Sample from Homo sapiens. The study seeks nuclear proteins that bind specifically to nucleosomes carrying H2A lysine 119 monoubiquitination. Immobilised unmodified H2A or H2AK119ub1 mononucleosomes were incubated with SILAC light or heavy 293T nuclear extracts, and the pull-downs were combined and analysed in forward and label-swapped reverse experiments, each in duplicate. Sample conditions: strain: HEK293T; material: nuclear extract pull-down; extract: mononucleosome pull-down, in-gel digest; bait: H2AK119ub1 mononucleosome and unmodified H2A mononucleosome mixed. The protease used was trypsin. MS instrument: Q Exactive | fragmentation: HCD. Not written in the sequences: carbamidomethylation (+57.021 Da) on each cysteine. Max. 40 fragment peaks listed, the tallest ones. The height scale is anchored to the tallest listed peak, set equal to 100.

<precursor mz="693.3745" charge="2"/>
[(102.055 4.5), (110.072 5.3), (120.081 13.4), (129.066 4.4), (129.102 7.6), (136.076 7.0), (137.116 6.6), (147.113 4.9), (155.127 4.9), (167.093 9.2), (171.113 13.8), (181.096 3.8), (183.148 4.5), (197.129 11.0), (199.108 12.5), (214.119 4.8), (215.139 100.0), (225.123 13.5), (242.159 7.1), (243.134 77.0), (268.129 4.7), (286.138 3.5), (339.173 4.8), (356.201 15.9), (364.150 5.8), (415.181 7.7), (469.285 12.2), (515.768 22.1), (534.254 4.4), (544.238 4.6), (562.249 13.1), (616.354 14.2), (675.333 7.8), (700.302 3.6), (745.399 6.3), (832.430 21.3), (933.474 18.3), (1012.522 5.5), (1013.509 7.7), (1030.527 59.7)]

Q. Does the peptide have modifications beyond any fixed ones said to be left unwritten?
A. Yes. On the peptide: a heavy SILAC label on K12.

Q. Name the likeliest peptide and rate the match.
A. EIIPTSEFINSK[Label:13C(6)15N(2)] - 99%

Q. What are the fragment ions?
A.
- 102.055: a1
- 120.081: immonium F
- 137.116: y1-H2O
- 155.127: y1
- 171.113: int. PT-CO
- 181.096: int. PT-H2O
- 199.108: int. PT
- 215.139: a2
- 225.123: b2-H2O
- 242.159: y2
- 243.134: b2
- 268.129: int. PTS-H2O
- 286.138: int. PTS
- 339.173: y3-NH3
- 356.201: y3
- 364.150: int. SEF
- 415.181: int. PTSE
- 469.285: y4
- 515.768: y9++
- 562.249: int. PTSEF
- 616.354: y5
- 675.333: int. PTSEFI
- 745.399: y6
- 832.430: y7
- 933.474: y8
- 1013.509: y9-NH3

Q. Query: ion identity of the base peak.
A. The ion observed at m/z 215.139 is a2. It represents the first 2 residues (EI), charge 1+, minus CO.

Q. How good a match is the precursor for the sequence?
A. The m/z should be 693.3737 in theory, so the error is +1.1 ppm.

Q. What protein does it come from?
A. E3 ubiquitin-protein ligase TRIP12 (TRIP12, Q14669), residues 1496 to 1507.

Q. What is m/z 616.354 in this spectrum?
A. m/z 616.354 = y5; the last 5 residues (FINSK), charge 1+.